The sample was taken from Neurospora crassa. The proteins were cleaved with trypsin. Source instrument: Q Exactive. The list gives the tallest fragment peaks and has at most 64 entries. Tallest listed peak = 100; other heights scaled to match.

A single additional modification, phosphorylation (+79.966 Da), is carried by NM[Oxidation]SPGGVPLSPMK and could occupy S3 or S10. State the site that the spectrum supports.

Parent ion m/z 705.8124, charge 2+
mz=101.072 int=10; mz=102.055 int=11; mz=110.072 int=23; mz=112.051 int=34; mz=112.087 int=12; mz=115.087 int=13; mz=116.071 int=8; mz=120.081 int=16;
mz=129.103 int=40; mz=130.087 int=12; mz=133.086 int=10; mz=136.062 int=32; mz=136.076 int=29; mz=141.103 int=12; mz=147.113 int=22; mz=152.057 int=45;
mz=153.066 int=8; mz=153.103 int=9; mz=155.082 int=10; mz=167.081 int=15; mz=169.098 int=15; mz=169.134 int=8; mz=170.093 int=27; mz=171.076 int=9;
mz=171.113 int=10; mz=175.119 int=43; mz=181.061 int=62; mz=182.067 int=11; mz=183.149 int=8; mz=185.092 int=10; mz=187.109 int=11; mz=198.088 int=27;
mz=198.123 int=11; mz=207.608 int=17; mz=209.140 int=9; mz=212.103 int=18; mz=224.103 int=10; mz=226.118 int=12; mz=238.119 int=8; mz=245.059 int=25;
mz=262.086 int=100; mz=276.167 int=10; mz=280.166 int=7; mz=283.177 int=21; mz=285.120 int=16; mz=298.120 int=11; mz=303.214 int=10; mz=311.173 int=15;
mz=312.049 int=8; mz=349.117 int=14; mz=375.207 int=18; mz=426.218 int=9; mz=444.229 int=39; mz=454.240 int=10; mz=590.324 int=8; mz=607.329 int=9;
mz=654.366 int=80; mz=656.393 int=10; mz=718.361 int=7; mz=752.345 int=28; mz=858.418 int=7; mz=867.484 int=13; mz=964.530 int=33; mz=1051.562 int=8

b3 at 349.117 and y6 at 752.345 can be explained by S10 but not by S3. The modification sits at S10, so the peptide is NM[Oxidation]SPGGVPLS[Phospho]PMK.

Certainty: firm
Marked peaks:
mz,ion
262.086,b2
654.366,y6-H3PO4
129.103,y1-H2O
444.229,y4-H3PO4
964.530,y10-H3PO4
752.345,y6
198.088,b2-CH4SO
245.059,b2-NH3
147.113,y1
375.207,y3
212.103,internal-PGG
285.120,b3-CH4SO
311.173,internal-PGGV
349.117,b3
867.484,y9-H3PO4
130.087,y1-NH3
1051.562,y11-H3PO4